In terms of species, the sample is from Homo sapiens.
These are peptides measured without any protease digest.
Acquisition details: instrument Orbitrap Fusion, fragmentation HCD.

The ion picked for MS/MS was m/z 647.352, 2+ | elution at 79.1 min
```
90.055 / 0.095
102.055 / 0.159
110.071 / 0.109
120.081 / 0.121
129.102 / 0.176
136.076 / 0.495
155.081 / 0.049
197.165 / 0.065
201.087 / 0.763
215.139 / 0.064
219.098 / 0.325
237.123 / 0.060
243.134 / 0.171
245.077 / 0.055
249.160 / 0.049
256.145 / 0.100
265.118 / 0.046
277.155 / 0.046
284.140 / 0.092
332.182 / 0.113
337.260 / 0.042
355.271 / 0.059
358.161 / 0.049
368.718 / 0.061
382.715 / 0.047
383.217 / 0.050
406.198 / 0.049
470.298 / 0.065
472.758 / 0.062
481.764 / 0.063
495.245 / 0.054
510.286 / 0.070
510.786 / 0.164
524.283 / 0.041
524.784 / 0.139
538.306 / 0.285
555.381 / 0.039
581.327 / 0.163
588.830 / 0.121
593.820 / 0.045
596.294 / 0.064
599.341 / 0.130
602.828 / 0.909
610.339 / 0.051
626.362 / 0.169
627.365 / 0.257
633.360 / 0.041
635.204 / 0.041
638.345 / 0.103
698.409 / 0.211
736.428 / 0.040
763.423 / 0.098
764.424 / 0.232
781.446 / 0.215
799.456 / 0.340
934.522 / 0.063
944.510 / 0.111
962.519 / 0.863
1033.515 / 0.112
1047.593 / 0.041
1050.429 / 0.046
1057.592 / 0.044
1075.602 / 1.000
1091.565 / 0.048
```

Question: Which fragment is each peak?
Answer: 90.06: y1+ | 219.10: y2+ | 332.18: y3+ | 495.25: y4+ | 596.29: y5+ | 355.27: b3+ | 470.30: b4+ | 599.34: b5+ | 698.41: b6+ | 799.46: b7+ | 962.52: b8+ | 481.76: b8++ | 1075.60: b9+ | 538.31: b9++ | 602.83: b10++ | 201.09: y2-H2O+ | 337.26: b3-H2O+ | 581.33: b5-H2O+ | 781.45: b7-H2O+ | 944.51: b8-H2O+ | 472.76: b8-H2O++ | 1057.59: b9-H2O+ | 593.82: b10-H2O++ | 934.52: a8+ | 638.35: prec-H2O++ | 215.14: LE-CO internal | 237.12: TY-CO internal | 243.13: LE internal | 245.08: DE internal | 249.16: YL-CO internal | 265.12: TY internal | 277.16: YL internal | 358.16: LDE internal | 406.20: YLE internal | 102.06: imm. E | 136.08: imm. Y

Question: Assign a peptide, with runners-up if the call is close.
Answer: KLLDEVTYLEA
Assignment confidence: 99%

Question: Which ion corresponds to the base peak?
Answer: What appears at m/z 1075.602 is b9+, namely the first 9 residues (KLLDEVTYL), charge 1+.

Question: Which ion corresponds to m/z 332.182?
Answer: You are looking at y3+ at m/z 332.182, which corresponds to the last 3 residues (LEA), charge 1+.

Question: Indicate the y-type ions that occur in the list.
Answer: y1, y2, y3, y4 and y5.